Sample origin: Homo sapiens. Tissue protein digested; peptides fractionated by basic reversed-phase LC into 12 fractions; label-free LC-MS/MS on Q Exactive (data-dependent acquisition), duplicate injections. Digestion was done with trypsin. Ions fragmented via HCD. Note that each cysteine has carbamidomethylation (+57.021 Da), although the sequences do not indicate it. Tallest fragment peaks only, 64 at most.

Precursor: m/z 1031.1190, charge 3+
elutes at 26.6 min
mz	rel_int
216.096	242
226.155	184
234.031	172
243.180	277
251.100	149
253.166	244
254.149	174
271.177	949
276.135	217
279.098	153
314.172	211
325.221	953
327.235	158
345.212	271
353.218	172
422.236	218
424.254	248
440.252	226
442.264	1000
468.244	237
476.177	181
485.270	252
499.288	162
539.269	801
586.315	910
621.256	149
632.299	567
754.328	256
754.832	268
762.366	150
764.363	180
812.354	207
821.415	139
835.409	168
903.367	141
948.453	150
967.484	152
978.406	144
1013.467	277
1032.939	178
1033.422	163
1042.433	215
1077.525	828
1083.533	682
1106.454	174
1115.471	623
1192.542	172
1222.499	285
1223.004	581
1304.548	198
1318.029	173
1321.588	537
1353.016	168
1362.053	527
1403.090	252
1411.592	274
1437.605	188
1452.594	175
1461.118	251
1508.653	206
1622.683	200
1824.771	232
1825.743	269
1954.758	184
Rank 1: [+43.0058]-KVVDYSQFQESDDADEDYGRDSGPPTK
Posterior probability: 99%
Chemical formula: C130H191N35O53
Calculated monoisotopic mass: 3090.3326 Da
Error: +0.8 ppm
Matched intensity: 54%
Species: Homo sapiens
Residues whose order the peaks leave open: K1-V2, V3-D4, S6-E10, S11-D12, A14-D15, Y18-D21, P25-K27
Matched peaks: y4 (442.264), b2 (271.177), y6 (586.315), y10 (1077.525), y10++ (539.269), y22++ isotope (1223.004), y12 (1321.588), y22++ (1222.499), a2 (243.180), y3 (345.212), y14++ isotope (754.832), y14++ (754.328), b4 (485.270), y4-H2O (424.254), b2-H2O (253.166), internal-SQ (216.096), b4-NH3 (468.244), y17 (1824.771), internal-QF (276.135), y15 (1622.683), y12-NH3 (1304.548), b12-NH3 (1452.594), y20-NH3++ (1106.454), b2-NH3 (254.149), b3-NH3 (353.218), y11 (1192.542), y24-NH3++ (1353.016), y5 (499.288), internal-DY (279.098), internal-YS (251.100)